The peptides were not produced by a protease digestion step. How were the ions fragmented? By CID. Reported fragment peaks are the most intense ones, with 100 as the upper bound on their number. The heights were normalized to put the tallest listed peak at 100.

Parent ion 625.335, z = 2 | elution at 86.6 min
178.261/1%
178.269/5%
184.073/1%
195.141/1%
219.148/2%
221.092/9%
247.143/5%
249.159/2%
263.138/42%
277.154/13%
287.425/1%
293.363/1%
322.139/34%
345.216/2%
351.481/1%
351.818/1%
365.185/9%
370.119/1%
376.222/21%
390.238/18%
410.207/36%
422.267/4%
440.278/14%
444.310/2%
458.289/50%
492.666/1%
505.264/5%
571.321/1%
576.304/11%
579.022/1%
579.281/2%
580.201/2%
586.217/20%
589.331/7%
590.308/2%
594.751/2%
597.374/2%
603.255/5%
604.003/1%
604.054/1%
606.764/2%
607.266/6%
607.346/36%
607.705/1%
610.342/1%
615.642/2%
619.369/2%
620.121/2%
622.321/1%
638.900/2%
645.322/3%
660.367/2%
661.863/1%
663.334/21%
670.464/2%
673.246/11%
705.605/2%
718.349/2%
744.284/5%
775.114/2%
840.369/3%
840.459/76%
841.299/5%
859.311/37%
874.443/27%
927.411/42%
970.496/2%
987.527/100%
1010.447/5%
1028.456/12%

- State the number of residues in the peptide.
  11 amino acid residues.

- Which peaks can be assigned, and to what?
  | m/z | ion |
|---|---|
| 219.148 | a(2)+ |
| 247.143 | b(2)+ |
| 263.138 | y(2)+ |
| 376.222 | y(3)+ |
| 410.207 | b(3)+ |
| 718.349 | b(6)+ |
| 840.459 | y(8)+ |
| 874.443 | b(8)+ |
| 970.496 | b(9)-NH3+ |
| 987.527 | b(9)+ |

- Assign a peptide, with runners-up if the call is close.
  VFYPPNGVIPF
Confidence: very high